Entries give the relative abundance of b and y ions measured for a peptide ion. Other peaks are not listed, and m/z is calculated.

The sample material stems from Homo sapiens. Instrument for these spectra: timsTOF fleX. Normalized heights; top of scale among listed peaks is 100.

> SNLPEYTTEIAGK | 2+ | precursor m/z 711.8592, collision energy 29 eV
<pre>
315.17|80 = b3;
541.26|32 = b5;
719.39|64 = y7;
805.37|46 = b7;
882.46|26 = y8;
1011.50|33 = y9;
1108.55|100 = y10;
1148.55|24 = b10;
1219.58|50 = b11;
1221.64|58 = y11
</pre>

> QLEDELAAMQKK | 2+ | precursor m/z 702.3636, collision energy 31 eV
<pre>
371.19|60 = b3;
403.27|64 = y3;
486.22|100 = b4;
534.31|64 = y4;
605.34|49 = y5;
676.38|44 = y6;
728.35|94 = b6;
870.42|37 = b8;
918.51|61 = y8;
1033.53|62 = y9;
1162.58|87 = y10
</pre>

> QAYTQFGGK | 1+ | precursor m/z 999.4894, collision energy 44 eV
<pre>
408.22|45 = y4;
536.28|100 = y5;
637.33|98 = y6;
739.34|65 = b6;
800.39|41 = y7;
853.38|92 = b8
</pre>

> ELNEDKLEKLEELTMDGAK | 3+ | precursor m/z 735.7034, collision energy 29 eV
<pre>
243.13|77 = b2;
275.17|98 = y3;
390.20|71 = y4;
521.24|90 = y5;
550.29|100 = b9^2;
606.83|97 = b10^2;
622.29|24 = y6;
671.35|64 = b11^2;
735.37|62 = y7;
735.87|52 = b12^2;
738.88|60 = y13^2;
802.93|58 = y14^2;
842.94|76 = b14^2;
860.45|50 = y15^2;
864.41|43 = y8;
908.46|58 = b15^2;
965.97|76 = b16^2;
981.99|60 = y17^2;
993.46|53 = y9;
1030.00|36 = b18^2;
1099.56|34 = b9;
1106.54|50 = y10
</pre>

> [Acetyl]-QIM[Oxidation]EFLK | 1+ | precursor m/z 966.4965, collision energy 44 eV
<pre>
260.20|85 = y2;
407.27|100 = y3;
431.20|11 = b3;
536.31|57 = y4;
560.24|82 = b4;
707.31|86 = b5;
820.39|45 = b6
</pre>

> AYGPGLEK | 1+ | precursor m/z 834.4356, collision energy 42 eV
<pre>
543.31|63 = y5;
559.29|60 = b6;
600.34|100 = y6;
688.33|64 = b7;
763.40|31 = y7
</pre>

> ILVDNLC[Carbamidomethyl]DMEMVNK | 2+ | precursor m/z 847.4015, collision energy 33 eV
<pre>
227.18|31 = b2;
261.16|69 = y2;
326.24|33 = b3;
360.22|65 = y3;
441.27|46 = b4;
491.26|47 = y4;
555.31|65 = b5;
620.31|70 = y5;
668.40|99 = b6;
751.35|56 = y6;
828.43|27 = b7;
866.37|76 = y7;
943.46|28 = b8;
1026.41|100 = y8;
1074.50|65 = b9;
1139.49|53 = y9;
1203.54|28 = b10;
1253.53|20 = y10;
1334.58|23 = b11;
1368.56|16 = y11;
1433.65|27 = b12;
1467.63|23 = y12;
1547.69|30 = b13;
1580.71|17 = y13
</pre>

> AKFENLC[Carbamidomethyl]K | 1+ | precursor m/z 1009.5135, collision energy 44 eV
<pre>
307.14|100 = y2;
534.27|81 = y4;
590.29|78 = b5;
703.38|34 = b6;
810.38|57 = y6;
863.41|37 = b7
</pre>

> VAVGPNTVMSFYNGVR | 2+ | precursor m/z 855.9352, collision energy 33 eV
<pre>
445.25|96 = y4;
538.30|94 = b6;
608.32|76 = y5;
639.35|60 = b7;
738.41|62 = b8;
755.38|12 = y6;
842.42|39 = y7;
869.45|11 = b9;
973.46|54 = y8;
1072.52|52 = y9;
1103.56|100 = b11;
1173.57|57 = y10;
1287.61|11 = y11;
1380.66|87 = b13;
1441.69|67 = y13
</pre>

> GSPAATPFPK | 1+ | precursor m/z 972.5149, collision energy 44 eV
<pre>
488.29|100 = y4;
582.29|68 = b7;
589.33|50 = y5;
660.37|35 = y6;
828.46|47 = y8
</pre>

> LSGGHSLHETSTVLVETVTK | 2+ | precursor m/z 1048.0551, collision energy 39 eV
<pre>
452.23|78 = b5;
789.40|78 = b8;
918.44|88 = b9;
1019.49|100 = b10;
1306.64|43 = b13;
1419.72|84 = b14
</pre>

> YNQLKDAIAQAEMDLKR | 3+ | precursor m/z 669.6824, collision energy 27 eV
<pre>
396.21|57 = y6^2;
431.73|100 = y7^2;
495.76|73 = y8^2;
509.27|58 = b9^2;
519.26|68 = b4;
531.32|27 = y4;
587.82|64 = y10^2;
608.82|8 = b11^2;
647.35|40 = b5;
662.37|58 = y5;
673.34|72 = b12^2;
738.86|60 = b13^2;
762.38|50 = b6;
791.41|43 = y6;
801.44|93 = y14^2;
833.42|96 = b7;
852.92|86 = b15^2;
862.45|73 = y7;
946.50|40 = b8;
990.50|35 = y8;
1017.54|57 = b9;
1061.54|8 = y9;
1216.63|27 = b11
</pre>

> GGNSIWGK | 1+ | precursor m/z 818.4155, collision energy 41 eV
<pre>
316.13|83 = b4;
390.21|76 = y3;
429.21|53 = b5;
590.33|49 = y5;
615.29|100 = b6;
704.37|58 = y6;
761.39|33 = y7
</pre>

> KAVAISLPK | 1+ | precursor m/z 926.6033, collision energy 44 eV
<pre>
244.17|65 = y2;
370.24|68 = b4;
444.28|59 = y4;
483.33|40 = b5;
570.36|44 = b6;
628.40|26 = y6;
683.45|100 = b7;
780.50|33 = b8;
798.51|57 = y8
</pre>